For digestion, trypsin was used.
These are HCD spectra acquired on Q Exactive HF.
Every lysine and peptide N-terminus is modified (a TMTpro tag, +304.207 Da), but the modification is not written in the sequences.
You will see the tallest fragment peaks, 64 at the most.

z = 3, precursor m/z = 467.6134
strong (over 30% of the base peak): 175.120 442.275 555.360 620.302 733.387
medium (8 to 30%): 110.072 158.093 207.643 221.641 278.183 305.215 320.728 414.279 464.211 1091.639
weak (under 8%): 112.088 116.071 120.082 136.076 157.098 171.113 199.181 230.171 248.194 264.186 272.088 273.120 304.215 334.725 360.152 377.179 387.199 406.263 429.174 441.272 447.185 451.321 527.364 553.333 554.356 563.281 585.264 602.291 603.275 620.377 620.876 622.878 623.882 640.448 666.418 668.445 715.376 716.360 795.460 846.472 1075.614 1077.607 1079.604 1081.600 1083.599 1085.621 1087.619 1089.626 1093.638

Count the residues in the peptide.
Peptide length = 10 residues.

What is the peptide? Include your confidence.
HLIIGVSSDR
Estimated probability: 99%
Next best: none

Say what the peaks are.
110.072 (immonium H), 112.088 (immonium R-NH3), 157.098 (internal GV), 158.093 (y1-NH3), 171.113 (internal IG), 175.120 (y1), 221.641 (b1++), 273.120 (y2-NH3), 278.183 (b2++), 305.215 (intact tag), 334.725 (b3++), 360.152 (y3-NH3), 377.179 (y3), 414.279 (a1), 442.275 (b1), 447.185 (y4-NH3), 464.211 (y4), 527.364 (a2), 555.360 (b2), 563.281 (y5), 602.291 (y6-H2O), 603.275 (y6-NH3), 620.302 (y6), 640.448 (a3), 668.445 (b3), 715.376 (y7-H2O), 716.360 (y7-NH3), 733.387 (y7), 846.472 (y8)